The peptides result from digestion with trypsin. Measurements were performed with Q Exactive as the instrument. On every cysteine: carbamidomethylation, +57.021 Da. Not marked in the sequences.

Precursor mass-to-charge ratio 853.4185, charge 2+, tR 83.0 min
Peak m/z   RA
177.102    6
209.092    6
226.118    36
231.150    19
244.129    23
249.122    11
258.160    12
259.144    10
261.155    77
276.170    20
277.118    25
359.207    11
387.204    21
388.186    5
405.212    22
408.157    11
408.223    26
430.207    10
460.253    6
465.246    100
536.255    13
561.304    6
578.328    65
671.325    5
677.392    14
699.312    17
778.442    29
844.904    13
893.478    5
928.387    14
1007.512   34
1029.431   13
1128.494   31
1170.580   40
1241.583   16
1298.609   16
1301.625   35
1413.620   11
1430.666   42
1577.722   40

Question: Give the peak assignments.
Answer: 261.155 y2 +NK; 408.223 y3 +F; 465.246 y4 +G; 578.328 y5 +L; 677.392 y6 +V; 778.442 y7 +T; 893.478 y8 +D; 1007.512 y9 +N; 1170.580 y10 +Y; 1301.625 y11 +M; 1430.666 y12 +E; 1577.722 y13 +F; 276.170 b2 +KF; 405.212 b3 +E; 536.255 b4 +M; 699.312 b5 +Y; 928.387 b7 +ND; 1029.431 b8 +T; 1128.494 b9 +V; 1241.583 b10 +L; 1298.609 b11 +G; 244.129 y2-NH3; 561.304 y5-NH3; 1413.620 y12-NH3; 258.160 b2-H2O; 259.144 b2-NH3; 387.204 b3-H2O; 388.186 b3-NH3; 671.325 a5; 844.904 precursor-NH3(2+); 249.122 internal-FE-CO; 277.118 internal-FE; 408.157 internal-FEM

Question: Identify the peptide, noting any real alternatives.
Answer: KFEMYNDTVLGFNK
Confidence in the match: 99%

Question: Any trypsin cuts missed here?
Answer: 1, C-terminal to K1.

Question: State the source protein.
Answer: Nitrite oxidoreductase beta subunit (nxrB, U6BKS5), residues 378 to 391.

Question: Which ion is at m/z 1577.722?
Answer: At m/z 1577.722: y13, corresponding to the last 13 residues (FEMYNDTVLGFNK), charge 1+.

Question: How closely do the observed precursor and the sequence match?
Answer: Expected m/z 853.4163; deviation +2.5 ppm.